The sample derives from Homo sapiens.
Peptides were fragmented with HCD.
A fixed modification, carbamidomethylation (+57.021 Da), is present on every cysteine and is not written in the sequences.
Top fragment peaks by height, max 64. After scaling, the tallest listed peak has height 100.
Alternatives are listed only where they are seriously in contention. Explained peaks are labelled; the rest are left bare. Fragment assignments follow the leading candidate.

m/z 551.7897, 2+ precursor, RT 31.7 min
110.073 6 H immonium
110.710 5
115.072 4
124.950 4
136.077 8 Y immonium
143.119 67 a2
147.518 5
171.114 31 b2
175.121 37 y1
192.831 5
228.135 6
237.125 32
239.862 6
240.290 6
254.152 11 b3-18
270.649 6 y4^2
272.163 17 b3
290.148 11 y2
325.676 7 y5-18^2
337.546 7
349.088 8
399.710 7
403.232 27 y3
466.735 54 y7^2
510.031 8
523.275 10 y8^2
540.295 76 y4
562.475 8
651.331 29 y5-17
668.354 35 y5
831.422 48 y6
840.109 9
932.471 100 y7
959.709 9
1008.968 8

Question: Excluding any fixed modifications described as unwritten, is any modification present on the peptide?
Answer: No, none to report.

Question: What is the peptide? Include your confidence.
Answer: GITYQHIDR 99%

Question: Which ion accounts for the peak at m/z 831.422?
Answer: The signal at m/z 831.422 corresponds to y6, namely the last 6 residues (YQHIDR), charge 1+.

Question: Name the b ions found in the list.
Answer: b2 and b3.